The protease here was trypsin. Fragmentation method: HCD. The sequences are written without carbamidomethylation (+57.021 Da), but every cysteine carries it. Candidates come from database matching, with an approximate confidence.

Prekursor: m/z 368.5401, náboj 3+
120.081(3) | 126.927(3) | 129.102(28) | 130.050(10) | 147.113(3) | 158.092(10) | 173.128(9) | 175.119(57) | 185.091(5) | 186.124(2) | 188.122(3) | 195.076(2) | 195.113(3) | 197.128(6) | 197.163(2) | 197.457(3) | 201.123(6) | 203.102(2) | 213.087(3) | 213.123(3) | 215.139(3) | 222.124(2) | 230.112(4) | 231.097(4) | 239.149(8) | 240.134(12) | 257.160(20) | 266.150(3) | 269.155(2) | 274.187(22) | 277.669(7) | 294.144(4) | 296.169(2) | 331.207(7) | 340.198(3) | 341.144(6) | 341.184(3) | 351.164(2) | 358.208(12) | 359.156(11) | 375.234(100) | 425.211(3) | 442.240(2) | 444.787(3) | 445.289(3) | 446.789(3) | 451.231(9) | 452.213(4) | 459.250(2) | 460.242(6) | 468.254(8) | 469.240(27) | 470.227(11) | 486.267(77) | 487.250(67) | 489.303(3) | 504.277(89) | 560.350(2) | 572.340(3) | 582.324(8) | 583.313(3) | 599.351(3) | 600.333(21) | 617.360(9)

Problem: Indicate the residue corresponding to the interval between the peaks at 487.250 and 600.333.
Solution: Observed 113.083, residue mass 113.084, matched to leucine or isoleucine (L/I).

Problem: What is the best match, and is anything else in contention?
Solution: KQTEIETVR (99%)

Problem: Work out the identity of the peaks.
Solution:
375.234	y(3)
504.277	y(4)
486.267	y(4)-H2O
487.250	b(4)
175.119	y(1)
469.240	b(4)-H2O
274.187	y(2)
600.333	b(5)
257.160	b(2)
240.134	b(2)-NH3
358.208	b(3)
359.156	internal QTE
470.227	b(4)-NH3
158.092	y(1)-NH3
617.360	y(5)
173.128	internal TV-CO
239.149	b(2)-H2O
582.324	b(5)-H2O
201.123	internal TV
341.144	internal QTE-H2O
231.097	internal TE
230.112	internal QT
213.087	internal TE-H2O
120.081	b(2)-H2O(2+)
572.340	a(5)
341.184	b(3)-NH3
340.198	b(3)-H2O
599.351	y(5)-H2O
583.313	b(5)-NH3
188.122	y(3)(2+)
203.102	internal TE-CO

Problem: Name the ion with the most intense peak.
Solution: Ion y(3) is the peak at m/z 375.234: the last 3 residues (TVR), charge 1+.

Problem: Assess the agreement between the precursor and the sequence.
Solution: The m/z should be 368.5400 in theory, so the error is +0.2 ppm.